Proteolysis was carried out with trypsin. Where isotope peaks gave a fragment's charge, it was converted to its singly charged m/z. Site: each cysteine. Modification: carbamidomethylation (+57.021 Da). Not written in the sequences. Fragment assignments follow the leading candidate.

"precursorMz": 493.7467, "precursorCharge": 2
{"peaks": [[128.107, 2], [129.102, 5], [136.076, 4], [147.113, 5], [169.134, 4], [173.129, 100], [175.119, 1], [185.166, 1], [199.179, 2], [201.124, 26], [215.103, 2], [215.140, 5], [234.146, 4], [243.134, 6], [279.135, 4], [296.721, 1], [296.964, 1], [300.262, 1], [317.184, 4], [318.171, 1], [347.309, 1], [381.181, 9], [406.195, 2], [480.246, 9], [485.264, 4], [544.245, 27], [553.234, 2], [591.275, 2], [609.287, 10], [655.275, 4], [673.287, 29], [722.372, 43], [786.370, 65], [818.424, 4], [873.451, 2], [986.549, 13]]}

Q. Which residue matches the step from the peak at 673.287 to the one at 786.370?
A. A residue mass of 113.084, that of leucine or isoleucine (L/I), matches the observed gap of 113.083.

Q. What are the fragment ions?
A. 147.113 y_1; 234.146 y_2; 381.181 y_3; 544.245 y_4; 673.287 y_5; 786.370 y_6; 201.124 b_2; 129.102 y_1-H2O; 317.184 y_3-CH4SO; 480.246 y_4-CH4SO; 609.287 y_5-CH4SO; 655.275 y_5-H2O; 722.372 y_6-CH4SO; 173.129 a_2; 215.140 internal-LE-CO; 243.134 internal-LE; 406.195 internal-LEY; 553.234 internal-LEYM[+15.9949]; 136.076 imm Y

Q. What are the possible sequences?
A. SILEYM[+15.9949]SK, secure, 99%